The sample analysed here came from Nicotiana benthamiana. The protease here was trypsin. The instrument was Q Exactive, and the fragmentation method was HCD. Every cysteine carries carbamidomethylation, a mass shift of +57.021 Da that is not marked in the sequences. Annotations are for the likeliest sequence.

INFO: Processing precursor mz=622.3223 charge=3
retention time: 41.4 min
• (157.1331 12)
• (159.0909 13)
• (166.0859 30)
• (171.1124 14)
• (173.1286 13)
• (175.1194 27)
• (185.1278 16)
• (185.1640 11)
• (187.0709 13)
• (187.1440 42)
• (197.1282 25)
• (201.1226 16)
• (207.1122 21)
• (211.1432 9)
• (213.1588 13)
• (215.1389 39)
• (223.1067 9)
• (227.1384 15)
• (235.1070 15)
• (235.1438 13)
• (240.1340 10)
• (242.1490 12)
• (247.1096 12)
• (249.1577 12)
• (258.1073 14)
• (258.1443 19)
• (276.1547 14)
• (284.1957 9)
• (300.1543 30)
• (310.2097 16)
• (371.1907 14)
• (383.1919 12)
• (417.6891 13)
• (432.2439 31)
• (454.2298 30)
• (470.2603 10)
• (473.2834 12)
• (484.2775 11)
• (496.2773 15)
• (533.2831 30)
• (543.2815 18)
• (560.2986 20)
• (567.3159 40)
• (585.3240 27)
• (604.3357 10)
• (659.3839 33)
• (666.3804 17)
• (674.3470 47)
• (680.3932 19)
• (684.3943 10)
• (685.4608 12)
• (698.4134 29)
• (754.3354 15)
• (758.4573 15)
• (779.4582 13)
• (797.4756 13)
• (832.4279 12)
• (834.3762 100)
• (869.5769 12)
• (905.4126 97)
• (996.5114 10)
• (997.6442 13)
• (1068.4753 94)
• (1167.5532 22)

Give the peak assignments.
  276.15 y2
  432.24 y4
  560.30 y5
  674.35 y6
  834.38 y7
  417.69 y7 2+
  905.41 y8
  1068.48 y9
  1167.55 y10
  215.14 b2
  585.32 b6
  698.41 b7
  797.48 b8
  258.14 y2-H2O
  543.28 y5-NH3
  197.13 b2-H2O
  310.21 b3-H2O
  496.28 b5-H2O
  567.32 b6-H2O
  680.39 b7-H2O
  779.46 b8-H2O
  187.14 a2
  157.13 int. LA-CO
  185.13 int. LA
  185.16 int. LV-CO
  187.07 int. AD
  207.11 int. YA-CO
  213.16 int. LV
  235.11 int. YA
  258.11 int. ADA
  284.20 int. ALV
  300.15 int. LAD
  371.19 int. LADA

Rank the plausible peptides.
{"LTLADALVYACNQGVEK": "99%"}

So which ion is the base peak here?
The ion at m/z 834.3762 is y7, corresponding to the last 7 residues (CNQGVEK), charge 1+.

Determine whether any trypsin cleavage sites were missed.
None were missed.

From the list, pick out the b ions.
b2, b6, b7 and b8.

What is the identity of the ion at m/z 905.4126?
At m/z 905.4126: y8, corresponding to the last 8 residues (ACNQGVEK), charge 1+.